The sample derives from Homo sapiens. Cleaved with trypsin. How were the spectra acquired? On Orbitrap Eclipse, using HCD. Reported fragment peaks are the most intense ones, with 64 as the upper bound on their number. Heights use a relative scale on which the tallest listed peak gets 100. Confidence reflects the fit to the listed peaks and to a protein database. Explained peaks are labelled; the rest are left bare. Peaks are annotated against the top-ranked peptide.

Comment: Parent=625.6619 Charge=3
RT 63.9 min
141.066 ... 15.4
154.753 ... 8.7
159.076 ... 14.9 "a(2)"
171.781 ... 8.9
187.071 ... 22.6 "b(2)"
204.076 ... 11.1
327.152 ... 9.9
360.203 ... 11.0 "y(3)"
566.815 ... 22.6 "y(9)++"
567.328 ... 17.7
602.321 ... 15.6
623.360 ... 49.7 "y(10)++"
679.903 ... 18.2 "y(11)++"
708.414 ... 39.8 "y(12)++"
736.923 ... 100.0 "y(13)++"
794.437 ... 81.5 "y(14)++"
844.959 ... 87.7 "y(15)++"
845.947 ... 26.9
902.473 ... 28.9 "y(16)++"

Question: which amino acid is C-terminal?
R, that is, arginine.

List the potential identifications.
1) ADTDGGLIFRLLNEGQR (0.99)

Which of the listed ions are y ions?
y3, y9, y10, y11, y12, y13, y14, y15 and y16.

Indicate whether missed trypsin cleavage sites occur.
The sequence shows 1: after R10.

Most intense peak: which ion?
m/z 736.923 is identified as y(13)++, representing the last 13 residues (GGLIFRLLNEGQR), charge 2+.

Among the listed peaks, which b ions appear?
b2.